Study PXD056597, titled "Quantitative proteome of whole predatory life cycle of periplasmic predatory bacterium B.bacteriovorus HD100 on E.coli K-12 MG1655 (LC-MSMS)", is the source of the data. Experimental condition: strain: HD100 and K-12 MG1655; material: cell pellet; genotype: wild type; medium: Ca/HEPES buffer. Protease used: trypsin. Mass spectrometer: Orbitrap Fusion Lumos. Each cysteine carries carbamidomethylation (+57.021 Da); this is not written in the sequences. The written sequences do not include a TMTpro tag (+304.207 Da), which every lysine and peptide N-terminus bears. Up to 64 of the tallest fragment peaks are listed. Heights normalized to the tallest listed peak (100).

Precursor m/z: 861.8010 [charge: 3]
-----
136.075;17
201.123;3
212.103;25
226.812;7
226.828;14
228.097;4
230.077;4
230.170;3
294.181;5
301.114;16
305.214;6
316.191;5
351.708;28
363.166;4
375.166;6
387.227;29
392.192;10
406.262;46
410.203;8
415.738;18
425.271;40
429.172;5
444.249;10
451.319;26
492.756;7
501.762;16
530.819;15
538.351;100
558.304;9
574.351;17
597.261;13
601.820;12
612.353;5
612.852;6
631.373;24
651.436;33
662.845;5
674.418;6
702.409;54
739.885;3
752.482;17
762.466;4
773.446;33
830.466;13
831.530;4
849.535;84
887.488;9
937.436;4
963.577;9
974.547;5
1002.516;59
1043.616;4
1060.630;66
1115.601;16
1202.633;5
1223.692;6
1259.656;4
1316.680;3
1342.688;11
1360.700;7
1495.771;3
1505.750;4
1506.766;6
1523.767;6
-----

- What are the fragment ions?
  y1 451.319, y2 538.351, y3 651.436, y4 752.482, y5 849.535, y5^2+ 425.271, y6 963.577, y7 1060.630, y7^2+ 530.819, y8 1223.692, y8^2+ 612.353, b1 406.262, b3 574.351, b4 631.373, b5 702.409, b6 773.446, b7 830.466, b8 887.488, b9 1002.516, b10 1115.601, b11 1202.633, b12 1259.656, b13 1360.700, b14 1523.767, y5-18 831.530, b13-18 1342.688, b14-18 1505.750, a5 674.418, a14 1495.771, internal LS 201.123, internal PN 212.103, internal GGD 230.077, internal AGGD 301.114, internal YPN 375.166, internal PNPT 410.203, imm Y 136.075, intact tag 305.214, y8^2+ iso1 612.852, b14-18 iso1 1506.766

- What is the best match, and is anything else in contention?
  TPAGAAGGDLSGTYPNPTISK
Match probability: 99%
Alternative assignments: none found